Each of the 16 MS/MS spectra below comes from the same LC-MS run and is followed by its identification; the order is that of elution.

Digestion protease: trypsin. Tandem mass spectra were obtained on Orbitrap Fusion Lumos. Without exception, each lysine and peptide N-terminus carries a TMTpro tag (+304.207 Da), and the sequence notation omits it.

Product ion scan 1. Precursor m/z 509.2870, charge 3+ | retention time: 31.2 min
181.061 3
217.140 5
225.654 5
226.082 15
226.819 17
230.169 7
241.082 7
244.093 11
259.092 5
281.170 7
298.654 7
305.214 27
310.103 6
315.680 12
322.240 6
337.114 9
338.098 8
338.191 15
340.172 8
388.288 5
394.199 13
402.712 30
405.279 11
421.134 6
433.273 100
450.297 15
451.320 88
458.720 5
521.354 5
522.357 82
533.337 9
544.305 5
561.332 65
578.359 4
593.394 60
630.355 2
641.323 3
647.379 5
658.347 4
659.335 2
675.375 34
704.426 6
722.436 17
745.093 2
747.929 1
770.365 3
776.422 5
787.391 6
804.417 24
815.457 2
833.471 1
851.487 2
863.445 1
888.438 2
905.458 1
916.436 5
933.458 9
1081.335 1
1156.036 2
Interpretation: QQNEEAAK (near certain)
Elemental formula: C52[13C]14H110N14[15N]4O22
Calculated mass: 1524.8393 Da
Cleavages seen: 7 of 7
Ions assigned: 433.273 is b1, 451.320 is y1, 522.357 is y2, 561.332 is b2, 593.394 is y3, 675.375 is b3, 305.214 is tag ion, 804.417 is b4, 722.436 is y4, 226.082 is int. NE-18, 244.093 is int. NE, 405.279 is a1, 933.458 is b5, 533.337 is a2, 241.082 is int. EE-18, 704.426 is y4-18, 787.391 is b4-17, 647.379 is a3, 916.436 is b5-17, 776.422 is a4, 259.092 is int. EE, 544.305 is b2-17, 658.347 is b3-17, 851.487 is y5, 833.471 is y5-18

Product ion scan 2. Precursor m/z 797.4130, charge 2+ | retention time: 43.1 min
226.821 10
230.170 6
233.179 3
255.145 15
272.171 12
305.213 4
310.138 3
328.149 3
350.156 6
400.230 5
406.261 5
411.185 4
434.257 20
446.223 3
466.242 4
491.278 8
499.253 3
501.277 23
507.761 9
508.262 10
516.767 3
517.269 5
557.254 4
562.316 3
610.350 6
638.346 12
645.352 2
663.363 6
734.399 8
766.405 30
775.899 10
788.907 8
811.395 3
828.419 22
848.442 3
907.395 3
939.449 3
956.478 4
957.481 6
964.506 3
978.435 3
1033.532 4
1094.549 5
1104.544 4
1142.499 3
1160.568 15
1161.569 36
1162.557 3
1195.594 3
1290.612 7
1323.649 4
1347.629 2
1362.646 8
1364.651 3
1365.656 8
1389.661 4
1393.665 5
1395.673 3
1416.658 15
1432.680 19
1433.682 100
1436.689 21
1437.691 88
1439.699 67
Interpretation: EGFQPTETQPR (near certain)
Elemental formula: C63[13C]7H109N17[15N]2O23
Calculated mass: 1592.8119 Da
Cleavages seen: 8 of 10
Ions assigned: 766.405 is b4, 501.277 is y4, 828.419 is y7, 434.257 is b1, 255.145 is y2-17, 1160.568 is y10, 272.171 is y2, 638.346 is b3, 491.278 is b2, 610.350 is a3, 406.261 is a1, 400.230 is y3, 956.478 is y8, 557.254 is int. PTETQ, 305.213 is tag ion, 939.449 is y8-17, 811.395 is y7-17, 310.138 is int. PTE-18, 964.506 is b6, 328.149 is int. PTE

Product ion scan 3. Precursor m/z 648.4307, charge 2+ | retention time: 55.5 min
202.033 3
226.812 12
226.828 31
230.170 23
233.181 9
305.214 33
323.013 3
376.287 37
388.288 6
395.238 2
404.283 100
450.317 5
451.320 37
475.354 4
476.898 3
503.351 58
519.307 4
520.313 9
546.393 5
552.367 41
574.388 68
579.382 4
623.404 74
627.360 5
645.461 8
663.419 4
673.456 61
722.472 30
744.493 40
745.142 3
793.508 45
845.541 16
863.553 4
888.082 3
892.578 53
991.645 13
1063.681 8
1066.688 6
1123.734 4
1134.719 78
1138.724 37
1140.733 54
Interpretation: VVAVATK (near certain)
Elemental formula: C47[13C]14H108N10[15N]4O15
Calculated mass: 1294.8470 Da
Cleavages seen: 6 of 6
Ions assigned: 404.283 is b1, 623.404 is y3, 574.388 is b3, 673.456 is b4, 503.351 is b2, 892.578 is y6, 793.508 is y5, 552.367 is y2, 744.493 is b5, 376.287 is a1, 451.320 is y1, 305.214 is tag ion, 722.472 is y4, 845.541 is b6, 645.461 is a4, 546.393 is a3, 475.354 is a2

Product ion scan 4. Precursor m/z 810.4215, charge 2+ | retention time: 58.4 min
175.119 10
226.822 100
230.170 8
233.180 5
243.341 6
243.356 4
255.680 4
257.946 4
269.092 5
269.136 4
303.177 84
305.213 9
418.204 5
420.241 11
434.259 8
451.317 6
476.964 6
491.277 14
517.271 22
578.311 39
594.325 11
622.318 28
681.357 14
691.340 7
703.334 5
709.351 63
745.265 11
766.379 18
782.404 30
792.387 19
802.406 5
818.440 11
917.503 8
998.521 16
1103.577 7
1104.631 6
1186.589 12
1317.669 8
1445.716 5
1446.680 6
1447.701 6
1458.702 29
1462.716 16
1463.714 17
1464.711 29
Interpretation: EGMPVVADVDQR (near certain)
Elemental formula: C62[13C]7H115N17[15N]2O23S
Calculated mass: 1618.8309 Da
Cleavages seen: 9 of 11
Ions assigned: 303.177 is y2, 622.318 is b3, 517.271 is y4, 998.521 is y9, 491.277 is b2, 1186.589 is y11, 818.440 is b5, 594.325 is a3, 175.119 is y1, 305.213 is tag ion, 917.503 is b6, 434.259 is b1, 1317.669 is b10, 1103.577 is b8, 1445.716 is b11, 418.204 is y3, 703.334 is y6, 802.406 is y7

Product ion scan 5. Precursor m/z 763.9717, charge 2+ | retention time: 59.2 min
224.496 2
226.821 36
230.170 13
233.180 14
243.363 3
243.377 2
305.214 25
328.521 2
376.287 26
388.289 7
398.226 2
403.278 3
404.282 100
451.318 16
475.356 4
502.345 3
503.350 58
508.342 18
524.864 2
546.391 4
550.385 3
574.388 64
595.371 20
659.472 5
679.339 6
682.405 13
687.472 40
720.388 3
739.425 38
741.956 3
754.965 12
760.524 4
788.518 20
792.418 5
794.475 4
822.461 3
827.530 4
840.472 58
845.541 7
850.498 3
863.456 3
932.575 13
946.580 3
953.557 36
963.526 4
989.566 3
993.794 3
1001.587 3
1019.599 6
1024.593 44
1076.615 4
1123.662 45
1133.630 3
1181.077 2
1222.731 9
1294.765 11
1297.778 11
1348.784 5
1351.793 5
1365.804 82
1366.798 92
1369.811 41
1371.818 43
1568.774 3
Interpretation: VVALTGSSGK (near certain)
Elemental formula: C55[13C]14H121N13[15N]4O20
Calculated mass: 1525.9325 Da
Cleavages seen: 9 of 9
Ions assigned: 404.282 is b1, 574.388 is b3, 503.350 is b2, 840.472 is y6, 1123.662 is y9, 1024.593 is y8, 687.472 is b4, 739.425 is y5, 953.557 is y7, 376.287 is a1, 305.214 is tag ion, 788.518 is b5, 595.371 is y3, 508.342 is y2, 451.318 is y1, 682.405 is y4, 932.575 is b7, 754.965 is p-18^2, 845.541 is b6, 1019.599 is b8, 659.472 is a4, 760.524 is a5, 546.391 is a3, 827.530 is b6-18, 475.356 is a2, 1076.615 is b9, 1001.587 is b8-18, 822.461 is y6-18

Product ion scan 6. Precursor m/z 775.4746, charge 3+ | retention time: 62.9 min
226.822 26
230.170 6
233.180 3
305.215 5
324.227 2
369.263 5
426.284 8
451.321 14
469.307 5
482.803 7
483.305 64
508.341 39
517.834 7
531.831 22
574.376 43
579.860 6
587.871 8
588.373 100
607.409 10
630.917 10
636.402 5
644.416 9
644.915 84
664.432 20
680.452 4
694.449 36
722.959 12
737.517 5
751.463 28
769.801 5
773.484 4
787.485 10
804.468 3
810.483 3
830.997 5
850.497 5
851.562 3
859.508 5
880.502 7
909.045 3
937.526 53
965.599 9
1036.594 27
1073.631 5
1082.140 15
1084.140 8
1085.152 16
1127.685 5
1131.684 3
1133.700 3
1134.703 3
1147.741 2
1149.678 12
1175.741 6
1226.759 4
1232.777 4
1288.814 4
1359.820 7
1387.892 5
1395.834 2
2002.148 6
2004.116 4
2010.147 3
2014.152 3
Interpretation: KNNPLLVGESGVGK (near certain)
Elemental formula: C85[13C]21H181N21[15N]6O29
Calculated mass: 2323.4045 Da
Cleavages seen: 13 of 13
Ions assigned: 588.373 is b5^2, 644.915 is b6^2, 483.305 is b3^2, 937.526 is y7, 508.341 is y2, 694.449 is b7^2, 751.463 is y5, 1036.594 is y8, 531.831 is b4^2, 664.432 is y4, 451.321 is y1, 722.959 is b8^2, 1149.678 is y9, 787.485 is b9^2, 607.409 is y3, 965.599 is b3, 426.284 is b2^2, 1359.820 is y11, 880.502 is y6, 579.860 is b5-17^2, 1175.741 is b5, 737.517 is b1, 830.997 is b10^2, 305.215 is tag ion, 769.801 is p-17^3, 850.497 is b11-18^2, 1387.892 is b7, 636.402 is b6-17^2, 859.508 is b11^2, 369.263 is b1^2, 1288.814 is b6, 851.562 is b2, 909.045 is b12^2, 1147.741 is a5, 324.227 is int. PLL

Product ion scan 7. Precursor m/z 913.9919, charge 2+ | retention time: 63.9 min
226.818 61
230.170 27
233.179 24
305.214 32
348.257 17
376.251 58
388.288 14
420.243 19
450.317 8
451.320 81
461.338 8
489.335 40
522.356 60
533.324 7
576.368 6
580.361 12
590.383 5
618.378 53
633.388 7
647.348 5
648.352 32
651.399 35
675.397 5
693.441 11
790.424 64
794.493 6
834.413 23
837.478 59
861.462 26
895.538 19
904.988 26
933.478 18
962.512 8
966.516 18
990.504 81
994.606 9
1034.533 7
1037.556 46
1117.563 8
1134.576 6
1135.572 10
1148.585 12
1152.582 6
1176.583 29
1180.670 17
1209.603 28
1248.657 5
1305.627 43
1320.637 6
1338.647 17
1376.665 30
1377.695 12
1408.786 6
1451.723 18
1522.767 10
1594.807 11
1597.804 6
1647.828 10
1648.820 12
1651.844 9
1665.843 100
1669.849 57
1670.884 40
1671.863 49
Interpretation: ALEGDAEWEAK (near certain)
Elemental formula: C69[13C]14H129N15[15N]4O26
Calculated mass: 1825.9707 Da
Cleavages seen: 10 of 10
Ions assigned: 990.504 is b7, 451.320 is y1, 790.424 is b5, 522.356 is y2, 837.478 is y4, 376.251 is b1, 618.378 is b3, 1037.556 is y6, 1305.627 is b9, 489.335 is b2, 651.399 is y3, 305.214 is tag ion, 1376.665 is b10, 1176.583 is b8, 1209.603 is y8, 861.462 is b6, 904.988 is p-18^2, 1451.723 is y10, 966.516 is y5, 1338.647 is y9, 348.257 is a1, 1148.585 is a8, 962.512 is a7, 461.338 is a2, 633.388 is y3-18, 1152.582 is y7, 1134.576 is y7-18, 1320.637 is y9-18, 590.383 is a3, 675.397 is b4
Likely co-fragmented peptide: DIDGEVTTLEK, 2+, precursor 914.51. Ions: 533.324 is b2, 580.361 is y2, 648.352 is b3, 693.441 is y3, 794.493 is y4, 834.413 is b5, 895.538 is y5, 933.478 is b6, 994.606 is y6, 1034.533 is b7, 1135.572 is b8, 1180.670 is y8, 1248.657 is b9, 1408.786 is y10

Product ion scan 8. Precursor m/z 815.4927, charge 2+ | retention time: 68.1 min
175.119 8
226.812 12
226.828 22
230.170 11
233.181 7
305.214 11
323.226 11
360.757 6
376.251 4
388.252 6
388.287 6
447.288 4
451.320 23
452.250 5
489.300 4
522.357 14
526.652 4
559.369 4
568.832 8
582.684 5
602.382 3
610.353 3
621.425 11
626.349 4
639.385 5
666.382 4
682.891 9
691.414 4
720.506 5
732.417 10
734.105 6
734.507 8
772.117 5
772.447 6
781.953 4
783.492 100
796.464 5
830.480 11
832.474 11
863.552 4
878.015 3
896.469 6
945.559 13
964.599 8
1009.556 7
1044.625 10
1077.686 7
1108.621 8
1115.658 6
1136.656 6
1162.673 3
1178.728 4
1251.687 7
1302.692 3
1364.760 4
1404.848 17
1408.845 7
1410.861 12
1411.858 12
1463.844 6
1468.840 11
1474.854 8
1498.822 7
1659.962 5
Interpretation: M[Oxidation]TLTEIVAK (near certain)
Elemental formula: C60[13C]14H130N12[15N]4O21S
Calculated mass: 1628.9668 Da
Cleavages seen: 8 of 8
Ions assigned: 783.492 is p-64^2, 451.320 is y1, 522.357 is y2, 945.559 is b6-64, 621.425 is y3, 305.214 is tag ion, 832.474 is b5-64, 1044.625 is b7-64, 1108.621 is b7, 964.599 is y6, 734.507 is y4, 1009.556 is b6, 1077.686 is y7, 896.469 is b5, 1115.658 is b8-64, 452.250 is b1, 863.552 is y5, 489.300 is b2-64, 1178.728 is y8, 666.382 is b3, 602.382 is b3-64

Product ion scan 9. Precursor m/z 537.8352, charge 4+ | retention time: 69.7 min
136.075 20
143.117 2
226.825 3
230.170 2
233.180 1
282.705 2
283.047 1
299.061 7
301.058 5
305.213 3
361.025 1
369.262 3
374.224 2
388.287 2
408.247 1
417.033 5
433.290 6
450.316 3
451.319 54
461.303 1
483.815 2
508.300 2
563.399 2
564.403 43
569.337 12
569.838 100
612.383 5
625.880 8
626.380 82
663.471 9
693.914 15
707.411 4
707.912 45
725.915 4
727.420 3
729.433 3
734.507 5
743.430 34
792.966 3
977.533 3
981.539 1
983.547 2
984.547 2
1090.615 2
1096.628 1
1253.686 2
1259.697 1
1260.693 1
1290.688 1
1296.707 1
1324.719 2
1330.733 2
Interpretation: KQTGDLYAVLK (near certain)
Elemental formula: C80[13C]21H169N17[15N]6O26
Calculated mass: 2147.3136 Da
Cleavages seen: 9 of 10
Ions assigned: 569.838 is b5^2, 626.380 is b6^2, 451.319 is y1, 707.912 is b7^2, 564.403 is y2, 743.430 is b8^2, 136.075 is imm Y, 663.471 is y3, 433.290 is b2^2, 734.507 is y4, 792.966 is b9^2, 369.262 is b1^2, 305.213 is tag ion, 282.705 is y2^2, 483.815 is b3^2

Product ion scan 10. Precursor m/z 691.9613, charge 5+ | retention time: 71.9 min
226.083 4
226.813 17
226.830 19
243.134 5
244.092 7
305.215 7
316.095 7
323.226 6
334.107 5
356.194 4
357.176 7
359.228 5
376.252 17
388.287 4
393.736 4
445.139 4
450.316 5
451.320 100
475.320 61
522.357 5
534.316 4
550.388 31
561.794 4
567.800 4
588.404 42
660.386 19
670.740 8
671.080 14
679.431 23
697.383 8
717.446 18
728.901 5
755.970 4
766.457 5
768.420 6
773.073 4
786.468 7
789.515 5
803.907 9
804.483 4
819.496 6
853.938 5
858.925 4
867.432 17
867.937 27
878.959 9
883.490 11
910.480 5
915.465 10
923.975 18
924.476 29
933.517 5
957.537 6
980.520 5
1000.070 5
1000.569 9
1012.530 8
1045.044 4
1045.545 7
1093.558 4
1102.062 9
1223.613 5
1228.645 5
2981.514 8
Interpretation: AVIESENSAERDQLLENLQEGM[Oxidation]EVK (near certain)
Elemental formula: C133[13C]14H245N35[15N]4O53S
Calculated mass: 3454.7747 Da
Cleavages seen: 16 of 24
Ions assigned: 451.320 is y1, 475.320 is b2, 588.404 is b3, 550.388 is y2, 924.476 is b14^2 M+1, 867.937 is b13^2 M+1, 679.431 is y3, 717.446 is b4, 923.975 is b14^2, 867.432 is b13^2, 376.252 is b1, 883.490 is y5, 915.465 is b14-17^2, 1102.062 is b17^2, 1012.530 is y6, 786.468 is b5-18, 1045.545 is b16^2 M+1, 357.176 is int. DQL, 316.095 is int. EGM[Oxidation]-18, 244.092 is int. EN, 305.215 is tag ion, 334.107 is int. EGM[Oxidation], 980.520 is b15^2, 933.517 is b6, 243.134 is int. IE, 858.925 is b13-17^2, 561.794 is y7-18^2, 1093.558 is b17-17^2, 1045.044 is b16^2, 804.483 is b5, 356.194 is int. NLQ, 226.083 is int. EN-18

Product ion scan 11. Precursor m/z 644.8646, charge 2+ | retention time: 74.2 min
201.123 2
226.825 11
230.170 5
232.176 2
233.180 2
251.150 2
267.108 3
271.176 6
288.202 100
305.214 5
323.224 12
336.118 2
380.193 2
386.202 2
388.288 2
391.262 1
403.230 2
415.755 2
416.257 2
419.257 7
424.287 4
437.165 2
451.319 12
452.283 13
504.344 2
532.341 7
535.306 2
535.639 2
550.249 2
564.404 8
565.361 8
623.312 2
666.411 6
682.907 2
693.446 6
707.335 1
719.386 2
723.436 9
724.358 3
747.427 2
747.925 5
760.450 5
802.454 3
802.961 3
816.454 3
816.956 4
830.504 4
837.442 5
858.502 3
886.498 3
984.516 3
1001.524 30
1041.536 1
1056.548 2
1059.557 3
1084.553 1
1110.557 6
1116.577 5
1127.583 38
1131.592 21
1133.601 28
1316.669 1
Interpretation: FLTGYDLR (near certain)
Elemental formula: C54[13C]7H94N12[15N]2O16
Calculated mass: 1287.7148 Da
Cleavages seen: 6 of 7
Ions assigned: 288.202 is y2, 1001.524 is b6, 452.283 is b1, 723.436 is b4, 565.361 is b2, 666.411 is b3, 271.176 is y2-17, 305.214 is tag ion, 837.442 is y7, 424.287 is a1, 886.498 is b5, 724.358 is y6, 858.502 is a5, 437.165 is int. TGYD, 386.202 is y3-17, 623.312 is y5, 336.118 is int. GYD, 403.230 is y3, 707.335 is y6-17

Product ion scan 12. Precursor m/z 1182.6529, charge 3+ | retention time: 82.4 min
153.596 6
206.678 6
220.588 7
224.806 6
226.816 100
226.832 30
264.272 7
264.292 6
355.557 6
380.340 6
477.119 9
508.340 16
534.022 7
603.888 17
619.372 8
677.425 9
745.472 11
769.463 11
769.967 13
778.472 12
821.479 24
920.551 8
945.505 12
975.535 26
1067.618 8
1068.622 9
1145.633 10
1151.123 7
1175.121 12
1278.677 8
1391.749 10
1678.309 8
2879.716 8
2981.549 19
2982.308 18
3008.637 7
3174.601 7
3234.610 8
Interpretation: EKQVLFTTPYYDNSALFVGQQGK (very likely)
Elemental formula: C145[13C]21H256N32[15N]6O46
Calculated mass: 3544.9388 Da
Cleavages seen: 8 of 22
Ions assigned: 821.479 is y5, 603.888 is b5^2, 508.340 is y2, 769.967 is b8-18^2 M+1, 1175.121 is b15-17^2, 778.472 is b8^2, 769.463 is b8-18^2, 1391.749 is b19^2, 677.425 is b6^2, 1068.622 is y7 M+1, 1067.618 is y7, 619.372 is y3-17, 920.551 is y6

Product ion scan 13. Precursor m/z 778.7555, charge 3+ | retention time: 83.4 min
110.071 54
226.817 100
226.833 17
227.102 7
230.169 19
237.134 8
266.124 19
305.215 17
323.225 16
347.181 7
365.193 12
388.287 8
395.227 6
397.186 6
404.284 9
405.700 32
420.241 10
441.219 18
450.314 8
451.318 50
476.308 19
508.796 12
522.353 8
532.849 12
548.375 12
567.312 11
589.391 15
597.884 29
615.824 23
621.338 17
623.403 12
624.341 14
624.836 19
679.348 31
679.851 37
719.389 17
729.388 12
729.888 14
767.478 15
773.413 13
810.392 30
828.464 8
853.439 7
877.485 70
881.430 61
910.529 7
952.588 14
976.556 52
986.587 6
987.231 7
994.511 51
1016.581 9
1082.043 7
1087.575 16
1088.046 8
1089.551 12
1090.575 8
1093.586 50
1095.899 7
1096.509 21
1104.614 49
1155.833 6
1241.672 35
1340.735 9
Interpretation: DFNEALVHQVVVAYAAGAR (near certain)
Elemental formula: C99[13C]7H165N27[15N]2O30
Calculated mass: 2333.2453 Da
Cleavages seen: 10 of 18
Ions assigned: 877.485 is y9, 881.430 is b5, 110.071 is imm H, 976.556 is y10, 994.511 is b6, 1093.586 is b7, 1104.614 is y11, 679.851 is b9^2, 1241.672 is y12, 679.348 is y7, 810.392 is b4, 615.824 is b8^2, 266.124 is int. HQ, 621.338 is y12^2, 305.215 is tag ion, 1087.575 is y11-17, 729.888 is b10^2 M+1, 365.193 is int. VHQ, 729.388 is b10^2, 567.312 is b2, 420.241 is b1, 1340.735 is y13, 237.134 is int. VH, 828.464 is b12^2, 853.439 is a5

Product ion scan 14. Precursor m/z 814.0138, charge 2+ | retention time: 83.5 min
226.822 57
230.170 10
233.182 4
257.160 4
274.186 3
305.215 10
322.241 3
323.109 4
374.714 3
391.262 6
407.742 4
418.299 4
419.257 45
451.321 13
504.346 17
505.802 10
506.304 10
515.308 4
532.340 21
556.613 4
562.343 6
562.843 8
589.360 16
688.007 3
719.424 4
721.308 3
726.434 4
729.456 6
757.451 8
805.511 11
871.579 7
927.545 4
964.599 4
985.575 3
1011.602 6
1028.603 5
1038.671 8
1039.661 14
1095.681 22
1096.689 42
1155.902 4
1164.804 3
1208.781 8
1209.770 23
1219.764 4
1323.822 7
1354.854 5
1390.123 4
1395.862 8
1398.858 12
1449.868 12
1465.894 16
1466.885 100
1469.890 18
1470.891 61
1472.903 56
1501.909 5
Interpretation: NIGPAGLTIVIVR (near certain)
Elemental formula: C68[13C]7H132N18[15N]2O19
Calculated mass: 1626.0153 Da
Cleavages seen: 7 of 12
Ions assigned: 419.257 is b1, 1095.681 is y11, 532.340 is b2, 504.346 is a2, 589.360 is b3, 805.511 is p-17^2, 305.215 is tag ion, 1038.671 is y10, 1208.781 is y12, 757.451 is b5, 391.262 is a1, 729.456 is a5, 1028.603 is b8, 257.160 is y2-17, 927.545 is b7, 515.308 is b2-17, 274.186 is y2

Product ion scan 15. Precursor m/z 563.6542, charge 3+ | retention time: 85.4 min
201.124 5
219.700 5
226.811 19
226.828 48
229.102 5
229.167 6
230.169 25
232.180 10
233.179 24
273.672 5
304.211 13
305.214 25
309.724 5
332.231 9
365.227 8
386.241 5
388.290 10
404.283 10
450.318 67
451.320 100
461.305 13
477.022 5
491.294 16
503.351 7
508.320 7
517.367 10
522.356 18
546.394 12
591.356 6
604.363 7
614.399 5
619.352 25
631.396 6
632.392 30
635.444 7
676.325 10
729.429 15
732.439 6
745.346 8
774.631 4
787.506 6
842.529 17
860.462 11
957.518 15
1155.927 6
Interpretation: WQIPMDAGVVLR (very likely)
Elemental formula: C71[13C]7H126N18[15N]2O19S
Calculated mass: 1687.9404 Da
Cleavages seen: 6 of 11
Ions assigned: 305.214 is tag ion, 619.352 is b2, 491.294 is b1, 957.518 is y9, 729.429 is y7, 860.462 is y8, 591.356 is a2, 732.439 is b3, 614.399 is y6

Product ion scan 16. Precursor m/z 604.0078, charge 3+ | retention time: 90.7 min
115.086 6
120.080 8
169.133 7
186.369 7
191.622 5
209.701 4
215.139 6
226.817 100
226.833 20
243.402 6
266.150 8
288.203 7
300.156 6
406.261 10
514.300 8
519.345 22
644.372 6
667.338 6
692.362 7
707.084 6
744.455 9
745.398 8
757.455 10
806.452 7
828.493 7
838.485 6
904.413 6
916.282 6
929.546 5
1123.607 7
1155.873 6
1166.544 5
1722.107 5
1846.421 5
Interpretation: M[Oxidation]QSLTTALENLLR (very likely)
Elemental formula: C71[13C]7H137N19[15N]2O25S
Calculated mass: 1808.9991 Da
Cleavages seen: 6 of 12
Ions assigned: 757.455 is y6, 288.203 is y2, 828.493 is y7, 667.338 is b3, 644.372 is y5, 929.546 is y8